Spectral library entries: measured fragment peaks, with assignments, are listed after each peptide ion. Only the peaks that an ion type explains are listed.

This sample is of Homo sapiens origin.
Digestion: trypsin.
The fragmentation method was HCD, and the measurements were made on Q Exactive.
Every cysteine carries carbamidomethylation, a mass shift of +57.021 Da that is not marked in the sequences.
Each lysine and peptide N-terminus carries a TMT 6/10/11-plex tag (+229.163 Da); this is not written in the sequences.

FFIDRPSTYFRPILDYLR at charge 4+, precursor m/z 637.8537
120.081   65 [imm. F]
136.076   51 [imm. Y]
157.108   7 [y(1)-H2O]
158.092   20 [y(1)-NH3]
175.119   90 [y(1)]
183.149   22 [int. PI-CO]
211.144   9 [int. PI]
230.170   48 [tag ion]
271.176   13 [y(2)-NH3]
349.242   15 [a(1)]
377.238   41 [b(1)]
392.181   8 [int. LDY]
439.255   10 [int. PILD]
451.266   100 [y(3)]
454.763   28 [b(5)++]
496.314   8 [a(2)]
524.306   64 [b(2)]
553.965   12 [b(11)+++]
566.292   17 [y(4)]
597.327   16 [b(8)++]
599.664   22 [y(14)+++]
678.860   33 [b(9)++]
679.373   40 [y(5)]
700.048   78 [b(15)+++]
728.898   9 [y(11)++]
752.419   42 [b(4)]
754.409   9 [b(16)+++]
772.416   12 [y(12)++]
772.921   16 [y(12)++ M+1]
792.458   11 [y(6)]
820.942   41 [y(13)++]
821.934   32 [b(11)-NH3++]
889.514   73 [y(7)]
891.495   18 [b(5)-NH3]
927.003   7 [b(13)-NH3++]
947.990   7 [y(15)-NH3++]
Posterior probability: 99%

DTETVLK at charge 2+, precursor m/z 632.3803
230.170   100 [tag ion]
231.098   3 [int. TE]
345.197   69 [b(1)]
376.276   88 [y(1)]
418.250   13 [a(2)]
446.245   19 [b(2)]
489.360   50 [y(2)]
547.293   16 [a(3)]
575.288   45 [b(3)]
588.427   27 [y(3)]
623.378   25 [precursor-H2O++]
648.343   5 [a(4)]
658.324   21 [b(4)-H2O]
676.337   59 [b(4)]
689.476   31 [y(4)]
747.409   13 [a(5)]
757.396   21 [b(5)-H2O]
775.404   59 [b(5)]
818.517   11 [y(5)]
888.488   39 [b(6)]
919.565   24 [y(6)]
Posterior probability: 99%